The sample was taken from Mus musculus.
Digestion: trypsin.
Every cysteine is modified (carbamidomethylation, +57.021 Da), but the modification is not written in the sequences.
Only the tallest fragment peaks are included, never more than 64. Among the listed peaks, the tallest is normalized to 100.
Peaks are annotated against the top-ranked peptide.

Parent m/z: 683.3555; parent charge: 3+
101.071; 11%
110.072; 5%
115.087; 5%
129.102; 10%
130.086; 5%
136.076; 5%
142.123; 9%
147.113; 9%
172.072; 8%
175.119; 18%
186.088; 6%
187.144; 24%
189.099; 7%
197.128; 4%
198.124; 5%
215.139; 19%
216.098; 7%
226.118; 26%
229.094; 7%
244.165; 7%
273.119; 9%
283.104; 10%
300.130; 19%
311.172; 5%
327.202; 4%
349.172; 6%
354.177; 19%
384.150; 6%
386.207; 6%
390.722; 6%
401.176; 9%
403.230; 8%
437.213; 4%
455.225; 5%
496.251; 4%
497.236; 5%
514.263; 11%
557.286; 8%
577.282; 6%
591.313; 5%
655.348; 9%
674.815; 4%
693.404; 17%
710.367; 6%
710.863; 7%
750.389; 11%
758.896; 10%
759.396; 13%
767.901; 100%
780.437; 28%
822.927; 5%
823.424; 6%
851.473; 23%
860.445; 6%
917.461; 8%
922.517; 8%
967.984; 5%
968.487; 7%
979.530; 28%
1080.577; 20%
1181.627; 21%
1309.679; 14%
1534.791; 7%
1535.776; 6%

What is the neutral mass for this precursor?
M = (m/z − 1.00728) × 3 = 2047.045 Da.

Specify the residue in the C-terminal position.
The residue is arginine (R).

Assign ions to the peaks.
Q immonium (101.071), Y immonium (136.076), internal-NG (172.072), y1 (175.119), internal-GQ (186.088), a2 (187.144), b2-H2O (197.128), internal-QP-CO (198.124), b2 (215.139), internal-TN (216.098), internal-QP (226.118), internal-TNG (273.119), internal-NGQ (300.130), b3-H2O (311.172), internal-QPQ (354.177), b4 (386.207), y7 2+ (390.722), internal-TNGQ (401.176), internal-PQQT (455.225), b5-H2O (496.251), b5-NH3 (497.236), b5 (514.263), y12 2+ (591.313), y13 2+ (655.348), y6 (693.404), y14-H2O 2+ (710.367), y14-NH3 2+ (710.863), y15-H2O 2+ (758.896), y15-NH3 2+ (759.396), y15 2+ (767.901), y7 (780.437), y16-H2O 2+ (822.927), y16-NH3 2+ (823.424), y8 (851.473), y17 2+ (860.445), y18 2+ (917.461), y9 (922.517), y19 2+ (967.984), b9 (968.487), y10 (979.530), y11 (1080.577), y12 (1181.627), y13 (1309.679), y15 (1534.791)

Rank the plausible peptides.
1) ITNGQPQQTTGAASGGYIKR (99%)

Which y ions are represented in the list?
y1, y6, y7, y8, y9, y10, y11, y12, y13, y15, y17, y18 and y19.